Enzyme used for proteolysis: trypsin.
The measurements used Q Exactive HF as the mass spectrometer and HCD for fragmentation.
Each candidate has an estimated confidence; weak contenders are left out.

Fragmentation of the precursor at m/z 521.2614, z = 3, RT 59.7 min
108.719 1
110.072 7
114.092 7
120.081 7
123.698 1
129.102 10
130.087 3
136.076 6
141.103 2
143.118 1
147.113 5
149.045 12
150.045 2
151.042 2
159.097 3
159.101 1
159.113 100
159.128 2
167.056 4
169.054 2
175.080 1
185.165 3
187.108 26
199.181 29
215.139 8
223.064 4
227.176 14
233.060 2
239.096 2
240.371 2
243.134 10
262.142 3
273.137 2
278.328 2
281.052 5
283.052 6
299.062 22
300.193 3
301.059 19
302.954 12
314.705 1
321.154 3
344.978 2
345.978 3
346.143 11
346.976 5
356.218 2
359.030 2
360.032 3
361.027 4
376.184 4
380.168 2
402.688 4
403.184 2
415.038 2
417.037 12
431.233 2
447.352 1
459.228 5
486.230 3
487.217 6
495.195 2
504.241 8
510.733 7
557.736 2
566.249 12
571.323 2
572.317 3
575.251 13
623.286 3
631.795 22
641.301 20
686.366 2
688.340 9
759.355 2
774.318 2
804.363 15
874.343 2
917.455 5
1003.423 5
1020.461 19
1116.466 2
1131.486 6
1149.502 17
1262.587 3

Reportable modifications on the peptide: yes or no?
None.

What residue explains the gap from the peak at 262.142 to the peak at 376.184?
The peaks are 114.042 apart, matching asparagine (N) with residue mass 114.043.

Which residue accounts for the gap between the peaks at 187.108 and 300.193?
The residue matching the gap of 113.085 is leucine or isoleucine (L/I), residue mass 113.084.

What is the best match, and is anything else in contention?
* SVILECLYHQNDK, probability 99%

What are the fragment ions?
y1 147.113 | y2 262.142 | y3 376.184 | y4 504.241 | y5 641.301 | y5++ 321.154 | y6 804.363 | y6++ 402.688 | y7 917.455 | y7++ 459.228 | y8 1020.461 | y8++ 510.733 | y9 1149.502 | y9++ 575.251 | y10 1262.587 | y10++ 631.795 | y11++ 688.340 | b2 187.108 | b3 300.193 | y1-H2O 129.102 | y1-NH3 130.087 | y4-H2O 486.230 | y4-NH3 487.217 | y5-H2O 623.286 | y8-NH3 1003.423 | y9-H2O 1131.486 | y9-H2O++ 566.249 | a2 159.113 | internal IL-CO 199.181 | internal LE-CO 215.139 | internal IL 227.176 | internal EC 233.060 | internal LE 243.134 | internal LEC 346.143 | internal ILE 356.218 | internal HQN 380.168 | internal HQND 495.195 | immonium H 110.072 | immonium Y 136.076

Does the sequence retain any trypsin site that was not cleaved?
Count: 0.

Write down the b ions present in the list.
b2 and b3.

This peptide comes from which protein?
Histone acetyltransferase KAT6A (KAT6A, Q92794), residues 697 to 709.